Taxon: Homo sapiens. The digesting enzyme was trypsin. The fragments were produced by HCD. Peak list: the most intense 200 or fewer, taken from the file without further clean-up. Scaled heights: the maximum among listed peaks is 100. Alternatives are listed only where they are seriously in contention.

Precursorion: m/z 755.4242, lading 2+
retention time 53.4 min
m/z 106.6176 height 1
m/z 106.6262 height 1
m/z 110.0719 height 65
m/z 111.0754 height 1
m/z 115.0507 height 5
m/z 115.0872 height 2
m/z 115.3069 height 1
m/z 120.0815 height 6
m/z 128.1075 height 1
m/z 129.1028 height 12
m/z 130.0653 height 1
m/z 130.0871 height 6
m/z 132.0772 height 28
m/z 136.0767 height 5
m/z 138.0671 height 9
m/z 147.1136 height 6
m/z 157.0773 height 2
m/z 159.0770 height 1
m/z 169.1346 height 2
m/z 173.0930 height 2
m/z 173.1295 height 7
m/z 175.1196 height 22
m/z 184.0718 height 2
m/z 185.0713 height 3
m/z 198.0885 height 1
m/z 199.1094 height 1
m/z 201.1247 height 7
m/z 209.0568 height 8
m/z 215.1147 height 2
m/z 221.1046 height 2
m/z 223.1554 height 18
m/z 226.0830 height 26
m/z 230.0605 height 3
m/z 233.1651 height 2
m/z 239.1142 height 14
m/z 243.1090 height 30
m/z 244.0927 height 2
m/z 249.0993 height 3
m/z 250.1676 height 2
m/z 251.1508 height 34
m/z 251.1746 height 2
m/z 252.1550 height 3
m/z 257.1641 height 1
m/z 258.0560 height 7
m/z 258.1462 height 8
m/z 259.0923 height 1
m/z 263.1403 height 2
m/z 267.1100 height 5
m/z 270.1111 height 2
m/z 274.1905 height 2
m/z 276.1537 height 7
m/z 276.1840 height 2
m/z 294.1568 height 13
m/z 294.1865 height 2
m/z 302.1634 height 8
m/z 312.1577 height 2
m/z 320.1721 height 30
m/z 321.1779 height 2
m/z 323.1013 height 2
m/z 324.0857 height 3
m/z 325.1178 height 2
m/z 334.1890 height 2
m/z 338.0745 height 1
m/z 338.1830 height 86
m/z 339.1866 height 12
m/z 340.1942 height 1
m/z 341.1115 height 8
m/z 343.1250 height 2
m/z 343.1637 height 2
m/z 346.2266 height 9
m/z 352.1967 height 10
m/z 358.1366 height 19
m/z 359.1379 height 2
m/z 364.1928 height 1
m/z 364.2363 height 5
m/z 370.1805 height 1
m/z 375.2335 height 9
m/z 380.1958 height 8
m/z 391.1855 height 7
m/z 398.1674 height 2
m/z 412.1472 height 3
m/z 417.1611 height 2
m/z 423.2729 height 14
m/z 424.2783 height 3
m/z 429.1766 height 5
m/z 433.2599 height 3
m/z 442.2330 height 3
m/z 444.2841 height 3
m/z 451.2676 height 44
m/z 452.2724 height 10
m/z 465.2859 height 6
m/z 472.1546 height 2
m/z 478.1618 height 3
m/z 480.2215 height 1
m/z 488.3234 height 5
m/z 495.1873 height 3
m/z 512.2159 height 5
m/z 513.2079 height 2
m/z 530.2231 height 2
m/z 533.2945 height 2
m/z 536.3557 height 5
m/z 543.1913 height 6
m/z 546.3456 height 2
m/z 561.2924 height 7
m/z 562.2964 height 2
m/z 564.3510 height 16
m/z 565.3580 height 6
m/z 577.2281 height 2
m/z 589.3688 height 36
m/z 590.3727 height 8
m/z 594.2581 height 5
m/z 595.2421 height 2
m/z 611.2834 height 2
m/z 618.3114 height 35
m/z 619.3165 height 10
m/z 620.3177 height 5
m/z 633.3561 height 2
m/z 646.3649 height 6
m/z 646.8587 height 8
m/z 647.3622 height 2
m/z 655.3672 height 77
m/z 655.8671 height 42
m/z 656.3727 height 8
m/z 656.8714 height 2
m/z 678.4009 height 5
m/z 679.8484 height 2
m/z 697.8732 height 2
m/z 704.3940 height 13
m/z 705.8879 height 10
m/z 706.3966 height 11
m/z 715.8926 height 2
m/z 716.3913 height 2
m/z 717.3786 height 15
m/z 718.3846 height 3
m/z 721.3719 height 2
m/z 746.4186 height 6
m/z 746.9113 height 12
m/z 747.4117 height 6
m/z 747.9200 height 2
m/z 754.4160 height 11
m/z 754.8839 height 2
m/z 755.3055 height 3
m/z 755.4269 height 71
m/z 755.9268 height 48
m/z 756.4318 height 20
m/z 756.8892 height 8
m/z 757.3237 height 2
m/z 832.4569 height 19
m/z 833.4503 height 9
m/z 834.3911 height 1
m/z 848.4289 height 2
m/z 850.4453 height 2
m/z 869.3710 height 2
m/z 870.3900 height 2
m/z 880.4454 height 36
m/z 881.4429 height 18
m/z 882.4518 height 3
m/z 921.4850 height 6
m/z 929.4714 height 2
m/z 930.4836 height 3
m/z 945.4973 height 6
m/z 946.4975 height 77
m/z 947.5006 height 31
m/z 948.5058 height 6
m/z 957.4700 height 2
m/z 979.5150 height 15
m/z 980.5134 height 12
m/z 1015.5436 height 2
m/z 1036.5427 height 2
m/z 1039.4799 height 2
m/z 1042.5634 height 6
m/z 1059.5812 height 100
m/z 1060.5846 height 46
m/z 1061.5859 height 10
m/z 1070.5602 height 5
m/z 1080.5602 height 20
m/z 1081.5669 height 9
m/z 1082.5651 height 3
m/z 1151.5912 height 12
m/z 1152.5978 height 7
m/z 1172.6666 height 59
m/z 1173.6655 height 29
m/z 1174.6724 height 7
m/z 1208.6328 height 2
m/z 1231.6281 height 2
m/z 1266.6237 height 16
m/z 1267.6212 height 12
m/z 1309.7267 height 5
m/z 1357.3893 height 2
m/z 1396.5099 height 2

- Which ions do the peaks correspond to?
  175.12 [y1+], 274.19 [y2+], 375.23 [y3+], 488.32 [y4+], 589.37 [y5+], 704.39 [y6+], 832.46 [y7+], 946.50 [y8+], 1059.58 [y9+], 1172.67 [y10+], 1309.73 [y11+], 655.37 [y11++], 705.89 [y12++], 201.12 [b2+], 338.18 [b3+], 451.27 [b4+], 564.35 [b5+], 678.40 [b6+], 921.49 [b8+], 257.16 [y2-NH3+], 929.47 [y8-NH3+], 1042.56 [y9-NH3+], 646.36 [y11-H2O++], 646.86 [y11-NH3++], 320.17 [b3-H2O+], 433.26 [b4-H2O+], 546.35 [b5-H2O+], 173.13 [a2+], 423.27 [a4+], 536.36 [a5+], 746.42 [precursor-H2O++], 746.91 [precursor-NH3++], 755.43 [precursor++], 215.11 [int NQ-CO], 221.10 [int TH-H2O], 223.16 [int HL-CO], 239.11 [int TH], 243.11 [int NQ], 244.09 [int QD], 251.15 [int HL], 334.19 [int THL-H2O], 352.20 [int THL], 358.14 [int NQD], 364.24 [int HLL], 465.29 [int THLL], 110.07 [imm. H], 111.08 [imm. H isotope], 252.16 [int HL isotope], 321.18 [b3-H2O+ isotope], 339.19 [b3+ isotope], 359.14 [int NQD isotope], 424.28 [a4+ isotope], 452.27 [b4+ isotope], 565.36 [b5+ isotope], 590.37 [y5+ isotope], 647.36 [y11-NH3++ isotope], 655.87 [y11++ isotope], 656.37 [y11++ 2nd isotope], 656.87 [y11++ 3rd isotope], 747.41 [precursor-NH3++ isotope], 747.92 [precursor-NH3++ 2nd isotope], 755.93 [precursor++ isotope], 756.43 [precursor++ 2nd isotope], 947.50 [y8+ isotope], 948.51 [y8+ 2nd isotope], 1060.58 [y9+ isotope], 1061.59 [y9+ 2nd isotope], 1173.67 [y10+ isotope], 1174.67 [y10+ 2nd isotope]

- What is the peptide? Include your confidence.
  VTHLLNQDTLTVR
Reliability: 99%
Could also be: none close